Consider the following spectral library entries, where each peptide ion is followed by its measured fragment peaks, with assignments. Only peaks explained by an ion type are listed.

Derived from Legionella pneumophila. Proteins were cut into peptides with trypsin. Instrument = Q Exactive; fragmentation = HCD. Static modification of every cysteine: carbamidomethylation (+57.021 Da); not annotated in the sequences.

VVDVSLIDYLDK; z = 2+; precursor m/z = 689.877
136.08,29 <Imm-Y>
171.15,100 <a2>
199.14,42 <b2>
262.14,11 <y2>
314.17,57 <b3>
538.29,21 <y4>
653.31,21 <y5>
766.40,19 <y6>
879.48,14 <y7>
966.51,46 <y8>
1065.58,12 <y9>
1180.61,49 <y10>
Assignment confidence: very high

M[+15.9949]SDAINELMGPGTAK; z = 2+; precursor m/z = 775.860
129.10,23 <y1-H2O>
130.09,11 <y1-NH3>
147.11,30 <y1>
200.14,14 <y2-H2O>
207.08,16 <a2>
218.15,12 <y2>
228.13,19 <IN internal>
230.11,36 <GTA internal>
235.07,46 <b2>
256.13,19 <PGT internal>
327.17,17 <PGTA internal>
332.09,9 <b3-H2O>
350.10,46 <b3>
357.14,12 <b4-CH4SO>
421.14,69 <b4>
473.27,34 <y5>
488.22,9 <NELM internal>
506.23,17 <a5>
530.29,80 <y6>
534.22,12 <b5>
661.33,47 <y7>
759.30,10 <b7-H2O>
903.46,20 <y9>
1017.50,100 <y10>
1130.59,41 <y11>
1201.62,20 <y12>
1316.65,17 <y13>
Assignment confidence: very high

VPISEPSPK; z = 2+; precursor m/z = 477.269
102.06,2 <Imm-E>
129.10,7 <y1-H2O>
130.09,2 <y1-NH3>
147.11,5 <y1>
169.13,24 <a2>
173.13,1 <IS-CO internal>
183.15,60 <PI-CO internal>
185.09,2 <PS internal>
197.13,27 <b2>
201.12,2 <IS internal>
211.14,24 <PI internal>
226.15,6 <y2-H2O>
244.17,22 <y2>
298.18,4 <PIS internal>
310.21,3 <b3>
331.20,2 <y3>
397.24,1 <b4>
410.24,10 <y4-H2O>
418.73,7 <y8-H2O++>
427.22,7 <PISE internal>
427.73,94 <y8++>
428.25,36 <y4>
508.28,1 <b5-H2O>
526.29,2 <b5>
539.28,3 <y5-H2O>
557.29,5 <y5>
611.30,3 <PISEPS internal>
626.31,4 <y6-H2O>
644.32,100 <y6>
739.40,2 <y7-H2O>
757.41,61 <y7>
854.46,31 <y8>
Assignment confidence: very high